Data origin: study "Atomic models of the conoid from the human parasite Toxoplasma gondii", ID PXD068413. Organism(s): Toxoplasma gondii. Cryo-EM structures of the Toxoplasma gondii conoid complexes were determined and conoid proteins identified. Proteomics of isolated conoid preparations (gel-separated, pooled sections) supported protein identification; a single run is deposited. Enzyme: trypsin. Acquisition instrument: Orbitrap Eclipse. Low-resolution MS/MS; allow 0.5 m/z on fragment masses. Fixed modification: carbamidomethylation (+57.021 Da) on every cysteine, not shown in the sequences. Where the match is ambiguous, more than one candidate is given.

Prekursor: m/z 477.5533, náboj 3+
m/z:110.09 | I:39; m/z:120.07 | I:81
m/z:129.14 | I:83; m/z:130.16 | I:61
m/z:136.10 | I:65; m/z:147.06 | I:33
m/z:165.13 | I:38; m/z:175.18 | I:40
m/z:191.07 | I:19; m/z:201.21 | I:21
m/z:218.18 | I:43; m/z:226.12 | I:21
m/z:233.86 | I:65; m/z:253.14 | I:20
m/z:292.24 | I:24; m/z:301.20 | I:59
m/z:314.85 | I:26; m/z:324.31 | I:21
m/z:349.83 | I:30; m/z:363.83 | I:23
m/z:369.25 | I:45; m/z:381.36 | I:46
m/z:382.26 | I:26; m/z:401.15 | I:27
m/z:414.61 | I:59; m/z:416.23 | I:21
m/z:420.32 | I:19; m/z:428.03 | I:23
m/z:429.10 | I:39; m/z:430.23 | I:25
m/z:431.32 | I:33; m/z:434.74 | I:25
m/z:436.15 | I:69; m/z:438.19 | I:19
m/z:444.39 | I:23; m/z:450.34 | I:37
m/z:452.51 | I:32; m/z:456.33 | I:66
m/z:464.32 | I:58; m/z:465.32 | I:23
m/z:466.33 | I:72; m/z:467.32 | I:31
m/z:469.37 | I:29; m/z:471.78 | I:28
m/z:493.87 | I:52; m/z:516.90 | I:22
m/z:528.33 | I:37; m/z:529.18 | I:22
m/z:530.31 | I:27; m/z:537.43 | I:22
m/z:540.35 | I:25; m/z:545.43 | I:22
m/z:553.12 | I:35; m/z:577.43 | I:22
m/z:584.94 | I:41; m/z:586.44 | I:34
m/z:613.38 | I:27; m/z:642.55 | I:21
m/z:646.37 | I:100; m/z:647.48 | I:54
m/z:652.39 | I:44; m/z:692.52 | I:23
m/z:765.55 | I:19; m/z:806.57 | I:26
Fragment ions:
- 147.06: y1
- 218.18: y2
- 381.36: y3
- 584.94: y9^2
- 642.55: y10^2
- 226.12: b5^3
- 129.14: y1-H2O
- 452.51: y7^2 or b7^2
- 528.33: y4 or b4
- 471.78: parent-H2O^3
- 110.09: imm. H
- 120.07: imm. F
- 136.10: imm. Y
Proposed peptide: M(+15.99)DHKFDLM(+15.99)YAK
Certainty: confident
PTMs: oxidation on M1 and oxidation on M8
Elemental formula: C63H95N15O19S2
Matched intensity: 24%
Backbone bonds with an ion: 6 of 10
From protein: Tubulin alpha chain (P10873)
Residues: 391-401
Neutral mass: 1429.638 Da
Residues the ladder does not order: H3-F5, D6-M8